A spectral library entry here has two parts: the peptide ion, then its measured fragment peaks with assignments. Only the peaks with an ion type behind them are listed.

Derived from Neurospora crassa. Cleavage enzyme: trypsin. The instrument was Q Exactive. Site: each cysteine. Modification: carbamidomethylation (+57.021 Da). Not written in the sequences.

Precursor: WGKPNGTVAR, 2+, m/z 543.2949
112.087 22 (imm(R-NH3))
158.093 25 (y1-NH3)
159.092 253 (imm(W))
171.113 30 (VA internal)
175.120 164 (y1)
186.124 205 (GK internal)
212.104 35 (PN internal)
229.131 17 (y2-NH3)
244.109 23 (b2)
246.157 20 (y2)
269.125 23 (PNG internal)
345.225 23 (y3)
349.186 27 (y7-NH3^2)
355.177 75 (b3-NH3)
357.699 75 (y7^2)
370.173 24 (PNGT internal)
372.201 17 (b3)
413.235 13 (y8-NH3^2)
421.747 49 (y8^2)
446.274 18 (y4)
450.257 14 (y9^2)
503.295 68 (y5)
540.278 12 (PNGTVA internal)
600.315 27 (y6-NH3)
617.338 100 (y6)
696.382 35 (y7-H2O)
697.367 72 (y7-NH3)
714.391 999 (y7)
842.488 25 (y8)
899.507 71 (y9)
Confidence: 99%

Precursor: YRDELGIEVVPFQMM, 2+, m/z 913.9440
101.072 758 (imm(Q))
104.054 481 (imm(M))
120.081 427 (imm(F))
136.076 282 (imm(Y))
150.059 515 (y1)
281.100 210 (y2)
391.148 385 (y3-H2O)
564.241 145 (b4)
653.280 292 (y5)
847.431 147 (b7)
948.476 163 (a8)
976.475 824 (b8)
1047.550 231 (a9)
1075.547 573 (b9)
1146.617 999 (a10)
1174.612 600 (b10)
Confidence: 99%